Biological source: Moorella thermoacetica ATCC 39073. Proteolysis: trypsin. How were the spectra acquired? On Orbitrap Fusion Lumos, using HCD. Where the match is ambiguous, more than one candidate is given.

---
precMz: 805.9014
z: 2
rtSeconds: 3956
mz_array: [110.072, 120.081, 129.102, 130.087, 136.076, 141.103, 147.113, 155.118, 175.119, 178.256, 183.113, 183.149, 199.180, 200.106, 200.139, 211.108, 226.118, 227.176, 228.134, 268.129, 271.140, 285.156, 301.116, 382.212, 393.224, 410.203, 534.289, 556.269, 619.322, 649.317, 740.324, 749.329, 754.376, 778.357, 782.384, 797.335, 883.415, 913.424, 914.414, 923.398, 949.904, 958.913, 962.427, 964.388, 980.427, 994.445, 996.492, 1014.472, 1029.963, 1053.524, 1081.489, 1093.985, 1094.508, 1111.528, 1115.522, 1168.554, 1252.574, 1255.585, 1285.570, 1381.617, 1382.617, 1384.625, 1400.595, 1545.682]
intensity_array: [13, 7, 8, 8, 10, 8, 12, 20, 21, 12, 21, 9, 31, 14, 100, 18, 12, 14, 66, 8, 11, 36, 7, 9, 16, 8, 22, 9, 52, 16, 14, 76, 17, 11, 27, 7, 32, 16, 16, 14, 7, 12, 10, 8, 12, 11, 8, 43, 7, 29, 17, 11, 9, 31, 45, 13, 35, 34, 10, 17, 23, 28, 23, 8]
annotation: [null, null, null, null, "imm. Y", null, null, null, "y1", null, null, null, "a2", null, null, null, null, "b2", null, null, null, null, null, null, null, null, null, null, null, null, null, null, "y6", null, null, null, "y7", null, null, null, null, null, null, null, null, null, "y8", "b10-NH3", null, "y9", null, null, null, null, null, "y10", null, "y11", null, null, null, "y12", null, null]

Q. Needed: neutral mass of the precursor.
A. 1609.788 Da, found by subtracting 1.00728 from the m/z and multiplying the difference by 2.

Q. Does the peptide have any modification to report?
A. Affirmative: deamidation on N5.

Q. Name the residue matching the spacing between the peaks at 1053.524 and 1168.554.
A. The peaks are 115.030 apart, matching asparagine (N) with deamidation with residue mass 115.027.

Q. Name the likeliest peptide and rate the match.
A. LLESN(+0.98)GIESSELYR
Estimated confidence: very strong

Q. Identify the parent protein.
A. Penicillin-binding protein 1A (Moth_1710, Q2RHS7), residues 288 to 301 (shared; other genes: 1).

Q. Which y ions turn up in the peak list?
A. y1, y6, y7, y8, y9, y10, y11 and y12.